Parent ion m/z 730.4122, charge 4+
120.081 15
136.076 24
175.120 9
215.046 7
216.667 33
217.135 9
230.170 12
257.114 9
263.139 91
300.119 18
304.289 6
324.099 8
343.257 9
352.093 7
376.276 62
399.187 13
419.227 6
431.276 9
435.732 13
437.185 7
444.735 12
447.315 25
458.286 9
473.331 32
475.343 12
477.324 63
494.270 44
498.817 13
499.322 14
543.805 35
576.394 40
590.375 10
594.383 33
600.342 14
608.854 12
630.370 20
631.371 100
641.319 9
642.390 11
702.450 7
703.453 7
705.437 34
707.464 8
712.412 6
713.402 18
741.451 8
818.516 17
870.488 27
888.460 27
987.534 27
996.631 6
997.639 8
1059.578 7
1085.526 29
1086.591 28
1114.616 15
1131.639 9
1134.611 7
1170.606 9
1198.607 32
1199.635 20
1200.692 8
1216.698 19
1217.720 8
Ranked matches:
1. [TMT6plex]-LN[Deamidated]SNTQVVLLSATMPSDVLEVTK[TMT6plex] (confidence 80%)
2. [TMT6plex]-LNSN[Deamidated]TQVVLLSATMPSDVLEVTK[TMT6plex] (confidence 15%)
Positional isomers that this scan does not fully resolve.
Observed mass: 2917.620 Da
Assignments under the best match:
376.276: y1+
477.324: y2+
576.394: y3+
705.437: y4+
818.516: y5+
1216.698: y9+
608.854: y9++
343.257: b1+
458.286: b2+
888.460: b6+
987.534: b7+
1086.591: b8+
600.342: y9-NH3++
300.119: PSD internal
399.187: PSDV internal
641.319: PSDVLE internal
230.170: tag ion

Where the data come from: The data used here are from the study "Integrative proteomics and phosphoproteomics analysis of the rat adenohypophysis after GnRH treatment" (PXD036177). The analysed material came from Rattus norvegicus. Experimental condition: material: adenohypophysis; multiplexed conditions: negative control and GnRH (gonadorelin) treated. The digest was prepared with trypsin. The spectra come from Q Exactive HF, and fragmentation was by HCD.